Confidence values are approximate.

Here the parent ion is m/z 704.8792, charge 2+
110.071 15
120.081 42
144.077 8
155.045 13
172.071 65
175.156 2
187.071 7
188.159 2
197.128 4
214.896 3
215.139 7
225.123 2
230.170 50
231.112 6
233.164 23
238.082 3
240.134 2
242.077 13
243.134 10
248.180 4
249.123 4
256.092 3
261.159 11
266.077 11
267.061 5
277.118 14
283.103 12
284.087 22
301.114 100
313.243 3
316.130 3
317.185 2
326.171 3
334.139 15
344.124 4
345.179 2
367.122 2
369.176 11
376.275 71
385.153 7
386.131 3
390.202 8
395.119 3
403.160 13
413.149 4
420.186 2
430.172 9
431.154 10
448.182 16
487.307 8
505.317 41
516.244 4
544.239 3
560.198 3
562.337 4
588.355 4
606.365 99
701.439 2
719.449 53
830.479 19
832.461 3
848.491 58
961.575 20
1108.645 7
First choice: NGEFIEITEK(tmt)
Conf.: firm
PTMs: a TMT 6/10/11-plex tag on K10
Molecular formula: C60[13C]4H102N13[15N]O21
Calculated mass: 1407.7449 Da
Bonds covered: 8 of 9
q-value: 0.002
Neutral mass: 1407.744 Da
Residues whose order the peaks leave open: N1-G2
Fragment ions: b3 = 301.114, y3 = 606.365, y1 = 376.275, b2 = 172.071, y5 = 848.491, y4 = 719.449, whole tag = 230.170, Imm-F = 120.081, y2 = 505.317, internal FI-28 = 233.164, b3-17 = 284.087, y6 = 961.575, y5-18 = 830.479, b4 = 448.182, internal GEF = 334.139, internal EF = 277.118, b2-17 = 155.045, b3-18 = 283.103, internal FI = 261.159, internal IE = 243.134, b4-17 = 431.154, b4-18 = 430.172, a2 = 144.077, y2-18 = 487.307, internal EFI = 390.202, y7 = 1108.645, internal IT = 215.139, internal GE = 187.071, internal EF-28 = 249.123, y3-18 = 588.355, internal IT-18 = 197.128, internal GEF-18 = 316.130, b5-17 = 544.239, y4-18 = 701.439, a4 = 420.186, internal IE-18 = 225.123

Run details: Peptides were produced with trypsin as the protease.